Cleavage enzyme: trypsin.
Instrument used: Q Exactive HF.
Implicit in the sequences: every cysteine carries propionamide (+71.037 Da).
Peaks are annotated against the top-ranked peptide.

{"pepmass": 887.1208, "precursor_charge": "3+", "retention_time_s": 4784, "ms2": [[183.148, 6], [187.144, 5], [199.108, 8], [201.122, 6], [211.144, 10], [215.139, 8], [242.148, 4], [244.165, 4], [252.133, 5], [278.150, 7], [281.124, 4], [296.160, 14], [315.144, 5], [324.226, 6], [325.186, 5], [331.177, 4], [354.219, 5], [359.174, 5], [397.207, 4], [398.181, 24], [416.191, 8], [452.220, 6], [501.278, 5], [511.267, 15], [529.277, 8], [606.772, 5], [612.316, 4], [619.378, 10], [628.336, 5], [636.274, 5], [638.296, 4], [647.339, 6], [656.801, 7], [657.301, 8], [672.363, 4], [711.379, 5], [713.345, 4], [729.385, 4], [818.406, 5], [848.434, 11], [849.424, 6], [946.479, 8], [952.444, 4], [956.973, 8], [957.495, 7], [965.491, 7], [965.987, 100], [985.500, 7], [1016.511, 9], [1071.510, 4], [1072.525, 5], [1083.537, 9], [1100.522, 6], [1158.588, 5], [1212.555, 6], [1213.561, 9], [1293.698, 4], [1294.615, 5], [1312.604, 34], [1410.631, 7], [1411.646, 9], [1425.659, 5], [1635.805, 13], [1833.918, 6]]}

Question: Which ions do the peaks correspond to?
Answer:
ion	m/z
y17(2+)	965.987
y11	1312.604
b4-18	398.181
b5-18	511.267
int. TPP	296.160
y14	1635.805
y7	848.434
int. PPTPII	619.378
int. PI	211.144
y18(2+)	1016.511
y17-18(2+)	956.973
b4	416.191
b5	529.277
y11(2+)+i	657.301
int. TP	199.108
int. TI	215.139
y11(2+)	656.801
int. TPP-18	278.150
y17-17(2+)	957.495
y8	985.500
int. PI-28	183.148
y9	1100.522
y16	1833.918
int. VT	201.122
y4	452.220
int. PII	324.226
int. TI-28	187.144
y14(2+)	818.406
b3	315.144
a5	501.278
b6	628.336
b7-18	711.379
y12	1425.659
b7	729.385
y12(2+)	713.345
y5	638.296
int. TPPT	397.207

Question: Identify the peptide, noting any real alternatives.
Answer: AGWTIVTPPTPIIPDDHPLWMSSK, 0.99

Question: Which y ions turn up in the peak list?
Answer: y4, y5, y7, y8, y9, y11, y12, y14, y16, y17 and y18.

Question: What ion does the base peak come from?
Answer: That peak, m/z 965.987, is y17(2+): the last 17 residues (PPTPIIPDDHPLWMSSK), charge 2+.